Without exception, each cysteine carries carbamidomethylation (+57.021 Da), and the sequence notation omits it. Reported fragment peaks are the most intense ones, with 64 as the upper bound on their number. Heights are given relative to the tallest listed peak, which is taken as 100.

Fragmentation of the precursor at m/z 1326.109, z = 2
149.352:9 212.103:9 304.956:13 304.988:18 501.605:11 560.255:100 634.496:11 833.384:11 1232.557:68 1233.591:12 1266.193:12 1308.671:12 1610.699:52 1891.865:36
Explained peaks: 560.255 is y4, 833.384 is y7, 1232.557 is y11, 1610.699 is y14, 1891.865 is y17
Leading candidate: TTTPNMNPAISYQPQSSSSVPCQR (tentative)
Measured neutral mass: 2650.203 Da

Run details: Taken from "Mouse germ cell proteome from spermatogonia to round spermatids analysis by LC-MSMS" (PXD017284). Sampled organism(s): Mus musculus. Sample conditions: material: male germ cells; fraction: fraction 4. The proteins were cleaved with trypsin. Mass spectrometer Q Exactive HF, fragmentation HCD.